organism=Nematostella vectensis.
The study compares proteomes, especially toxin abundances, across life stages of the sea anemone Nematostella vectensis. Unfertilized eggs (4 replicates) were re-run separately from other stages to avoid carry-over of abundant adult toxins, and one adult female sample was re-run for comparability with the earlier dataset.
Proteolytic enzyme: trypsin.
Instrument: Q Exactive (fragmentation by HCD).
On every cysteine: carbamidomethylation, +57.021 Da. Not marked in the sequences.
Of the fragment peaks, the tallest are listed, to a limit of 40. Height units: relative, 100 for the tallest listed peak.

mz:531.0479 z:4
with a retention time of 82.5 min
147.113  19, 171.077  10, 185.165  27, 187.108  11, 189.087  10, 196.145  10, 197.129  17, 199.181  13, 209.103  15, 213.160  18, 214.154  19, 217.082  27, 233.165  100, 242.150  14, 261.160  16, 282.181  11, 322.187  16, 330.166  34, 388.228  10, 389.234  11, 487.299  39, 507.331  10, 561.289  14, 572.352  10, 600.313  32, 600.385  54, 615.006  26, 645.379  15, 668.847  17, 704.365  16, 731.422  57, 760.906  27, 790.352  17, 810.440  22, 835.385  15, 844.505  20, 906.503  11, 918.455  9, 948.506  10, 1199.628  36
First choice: FIQLVLAHPALKNDGDLEK (99%)
Molecular formula: C97H157N25O28 | Calculated mass: 2120.1630 Da | Share of listed intensity explained: 41% | Neutral mass: 2120.162 Da
Matched peaks: 233.17 a2+; 1199.63 y11+; 600.31 y11++; 760.91 y14++; 810.44 y15++; 147.11 y1+; 668.85 y12++; 790.35 y7+; 704.37 y13++; 261.16 b2+; 322.19 internal LAH; 561.29 y5+; 282.18 internal PAL; 918.46 y8+